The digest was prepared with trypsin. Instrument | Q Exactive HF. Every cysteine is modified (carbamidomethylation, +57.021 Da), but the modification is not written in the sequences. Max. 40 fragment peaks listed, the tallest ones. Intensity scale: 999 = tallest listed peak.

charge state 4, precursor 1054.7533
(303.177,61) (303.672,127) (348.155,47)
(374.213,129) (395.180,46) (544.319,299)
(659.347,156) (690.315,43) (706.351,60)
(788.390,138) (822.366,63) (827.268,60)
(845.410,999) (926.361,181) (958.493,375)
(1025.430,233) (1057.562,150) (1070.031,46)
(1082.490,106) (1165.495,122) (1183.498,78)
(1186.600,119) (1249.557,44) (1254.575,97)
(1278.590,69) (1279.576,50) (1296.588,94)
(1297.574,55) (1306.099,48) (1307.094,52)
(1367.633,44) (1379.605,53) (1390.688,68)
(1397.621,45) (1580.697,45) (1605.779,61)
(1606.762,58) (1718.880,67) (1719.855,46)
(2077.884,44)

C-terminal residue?
The residue is arginine (R).

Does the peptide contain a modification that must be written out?
No, none.

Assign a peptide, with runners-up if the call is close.
1. AWHDDSDVVGTITYTMIGDPSHVLSQGFEVLGEDGLAQR (very strong)

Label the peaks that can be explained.
845.410,y8
958.493,y9
544.319,y5
1025.430,b9
926.361,b8
659.347,y6
1057.562,y10
788.390,y7
374.213,y3
1165.495,b11-H2O
1186.600,y11
1296.588,b12
1183.498,b11
1278.590,b12-H2O
1390.688,y13
1718.880,y16
822.366,b15-H2O++
1605.779,y15
303.177,y2
1379.605,b13-H2O
1306.099,b24++
1070.031,y20++
395.180,b3
1397.621,b13
2077.884,b19
1249.557,b23++
690.315,b13-H2O++

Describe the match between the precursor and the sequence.
Using the theoretical m/z of 1054.7537, one obtains an error of -0.3 ppm.